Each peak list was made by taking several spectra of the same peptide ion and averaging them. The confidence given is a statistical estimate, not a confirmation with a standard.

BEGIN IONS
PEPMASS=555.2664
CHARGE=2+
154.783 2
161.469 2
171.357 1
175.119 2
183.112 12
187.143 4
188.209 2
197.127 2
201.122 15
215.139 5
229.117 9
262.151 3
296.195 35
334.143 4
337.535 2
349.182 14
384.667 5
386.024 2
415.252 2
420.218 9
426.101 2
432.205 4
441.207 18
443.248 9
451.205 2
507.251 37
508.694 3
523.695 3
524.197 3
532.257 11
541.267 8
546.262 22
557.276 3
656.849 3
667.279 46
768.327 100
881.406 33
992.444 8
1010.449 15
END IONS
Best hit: VT[Formyl]ITC[Carbamidomethyl]SASSR
Assignment confidence: 99%
PTMs: formylation on T2 and carbamidomethylation on C5 | Molecular formula: C43H76N14O18S | Calculated mass: 1108.5183 Da | Intensity explained: 79% | Bond coverage: 9 of 9
Assignments: y1 at 175.119, int. IT-CO at 187.143, int. IT-H2O at 197.127, a2 at 201.122, int. IT at 215.139, b2 at 229.117, y2 at 262.151, y6²⁺ at 334.143, y3 at 349.182, y7²⁺ at 384.667, a4 at 415.252, y4 at 420.218, y8-H2O²⁺ at 432.205, y8²⁺ at 441.207, b4 at 443.248, y5 at 507.251, p-H2O²⁺ at 546.262, y6 at 667.279, y7 at 768.327, y8 at 881.406, y9-H2O at 992.444, y9 at 1010.449

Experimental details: The fragments were produced by HCD.